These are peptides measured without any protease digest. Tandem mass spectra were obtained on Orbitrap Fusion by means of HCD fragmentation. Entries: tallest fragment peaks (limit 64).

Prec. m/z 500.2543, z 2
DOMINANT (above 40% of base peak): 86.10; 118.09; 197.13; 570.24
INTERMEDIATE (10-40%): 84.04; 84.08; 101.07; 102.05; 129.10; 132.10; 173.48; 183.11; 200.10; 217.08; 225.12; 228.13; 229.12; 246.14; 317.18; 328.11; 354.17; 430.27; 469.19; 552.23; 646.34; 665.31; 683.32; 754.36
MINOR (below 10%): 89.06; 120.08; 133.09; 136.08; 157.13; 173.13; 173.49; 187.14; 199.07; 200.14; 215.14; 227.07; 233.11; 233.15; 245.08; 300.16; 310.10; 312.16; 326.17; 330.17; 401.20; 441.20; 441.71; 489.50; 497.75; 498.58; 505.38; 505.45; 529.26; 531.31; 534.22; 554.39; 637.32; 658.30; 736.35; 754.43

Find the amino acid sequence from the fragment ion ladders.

The precursor sits at m/z 500.2543 with charge 2+, so the neutral mass is 998.494 Da.

y-ion ladder, read starting at the C-terminus, from H2O plus a proton (19.018):
y1 118.09: +99.07 = V
y2 246.14: +128.05 = Q
y3 317.18: +71.04 = A
y4 430.27: +113.09 = L/I
y5 531.31: +101.04 = T
y6 646.34: +115.03 = D
From the last y ion up to MH+: 353.16 = a stretch of undetermined residues

b-ion series, N-terminus onward, starting at 1.007 (a proton):
b 225.12: +224.11 = a stretch of undetermined residues
b 354.17: +129.05 = E
b 469.19: +115.02 = D
b 570.24: +101.05 = T
b 683.32: +113.08 = L/I
b 754.36: +71.04 = A
From: last b ion; to: whole peptide (MH+ - H2O); difference: 227.13 = a mass that would fit A + R, or L/I + N, or Q + V

So far the sequence reads <gap 224.11>EDTLAQV, with masses in place of the unread parts. I and L are not distinguished.

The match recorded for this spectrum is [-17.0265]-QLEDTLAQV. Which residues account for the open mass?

Gap 224.11 -> [-17.0265]-QL (224.116)
Total: 998.492 Da calculated, 998.494 Da from the precursor.

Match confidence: 99%
Fragment assignments:
84.04	a1
86.10	L/I immonium
101.07	Q immonium
102.05	E immonium
118.09	y1
187.14	TL-CO internal
197.13	a2
199.07	DT-H2O internal
200.10	AQ internal
215.14	TL internal
217.08	DT internal
225.12	b2
227.07	ED-H2O internal
228.13	y2-H2O
229.12	y2-NH3
245.08	ED internal
246.14	y2
300.16	y3-NH3
312.16	DTL-H2O internal
317.18	y3
326.17	a3
330.17	DTL internal
354.17	b3
401.20	DTLA internal
430.27	y4
441.20	a4
469.19	b4
531.31	y5
552.23	b5-H2O
570.24	b5
646.34	y6
665.31	b6-H2O
683.32	b6
736.35	b7-H2O
754.36	b7